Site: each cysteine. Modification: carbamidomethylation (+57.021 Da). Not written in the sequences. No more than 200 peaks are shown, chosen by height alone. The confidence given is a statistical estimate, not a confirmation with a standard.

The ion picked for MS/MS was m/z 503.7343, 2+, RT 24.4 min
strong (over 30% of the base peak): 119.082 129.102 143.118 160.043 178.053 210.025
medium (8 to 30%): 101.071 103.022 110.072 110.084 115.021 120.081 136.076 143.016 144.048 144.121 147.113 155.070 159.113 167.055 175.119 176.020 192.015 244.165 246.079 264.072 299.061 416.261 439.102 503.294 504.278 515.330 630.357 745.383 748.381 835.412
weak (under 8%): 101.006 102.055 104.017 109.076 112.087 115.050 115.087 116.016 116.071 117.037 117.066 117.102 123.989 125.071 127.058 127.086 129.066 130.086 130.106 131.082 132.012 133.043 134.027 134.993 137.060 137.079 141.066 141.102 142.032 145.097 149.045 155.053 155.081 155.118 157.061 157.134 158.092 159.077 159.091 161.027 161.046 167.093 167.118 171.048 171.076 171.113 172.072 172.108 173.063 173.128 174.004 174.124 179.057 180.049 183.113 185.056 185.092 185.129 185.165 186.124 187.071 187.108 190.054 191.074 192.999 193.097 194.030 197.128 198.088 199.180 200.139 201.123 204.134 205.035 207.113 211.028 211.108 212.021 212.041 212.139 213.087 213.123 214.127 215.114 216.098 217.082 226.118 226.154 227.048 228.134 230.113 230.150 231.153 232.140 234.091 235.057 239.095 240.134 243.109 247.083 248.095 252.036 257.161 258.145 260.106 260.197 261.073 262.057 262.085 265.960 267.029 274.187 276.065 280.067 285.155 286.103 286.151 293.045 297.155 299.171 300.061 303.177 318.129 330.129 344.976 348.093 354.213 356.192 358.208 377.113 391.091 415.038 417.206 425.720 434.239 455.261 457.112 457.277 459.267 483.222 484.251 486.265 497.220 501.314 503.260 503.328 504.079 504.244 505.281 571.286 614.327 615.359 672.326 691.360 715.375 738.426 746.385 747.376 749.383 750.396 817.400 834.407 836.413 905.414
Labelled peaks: 175.119 y1 +R, 232.140 y2 +G, 303.177 y3 +A, 416.261 y4 +L, 515.330 y5 +V, 630.357 y6 +D, 745.383 y7 +D, 905.414 y8 +C, 262.085 b2 +TC, 377.113 b3 +D, 158.092 y1-NH3, 215.114 y2-NH3, 286.151 y3-NH3, 234.091 a2, 112.087 R-NH3 immonium, 133.043 C(cam) immonium, 746.385 y7 isotope
Potential peptides:
1. TCDDVLAGR [probable, 90%]
Molecular formula: C39H67N13O16S
Calculated mass: 1005.4549 Da
Error: -0.9 ppm
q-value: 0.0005
Precursor neutral mass: 1005.454 Da
Residues whose order the peaks leave open: none

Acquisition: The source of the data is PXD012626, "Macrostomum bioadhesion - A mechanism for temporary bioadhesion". The sample was prepared from Macrostomum lignano. Conditions of this sample: strain: DV1; material: adhesive footprints. Digest: trypsin. Which instrument and fragmentation? Q Exactive and HCD.